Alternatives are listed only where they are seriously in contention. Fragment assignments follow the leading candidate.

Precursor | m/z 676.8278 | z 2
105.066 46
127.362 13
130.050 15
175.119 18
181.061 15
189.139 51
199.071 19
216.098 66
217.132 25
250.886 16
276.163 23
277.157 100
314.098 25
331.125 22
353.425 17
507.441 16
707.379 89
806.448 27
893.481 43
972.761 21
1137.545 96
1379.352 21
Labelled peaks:
* 175.119 = y1
* 276.163 = y2
* 707.379 = y6
* 806.448 = y7
* 893.481 = y8
* 1137.545 = y10
* 216.098 = b2
* 331.125 = b3
* 199.071 = b2-NH3
* 314.098 = b3-NH3
Hits:
  SQDESVGNFITR (very high, 99%)
Bond coverage: 7 of 11
Order taken from the database: S1-Q2, G7-I10

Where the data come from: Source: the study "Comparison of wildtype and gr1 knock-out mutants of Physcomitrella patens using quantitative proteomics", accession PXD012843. The sample analysed here came from Physcomitrium patens. The sample: material: protonema; treatment: high light; time: 1 h; mixed genotypes: wild type background (plastid roGFP2 sensor line) and gr1 knockout. Peptides were generated by digestion with trypsin. The peptide ions were fragmented by HCD; the mass spectrometer was Q Exactive.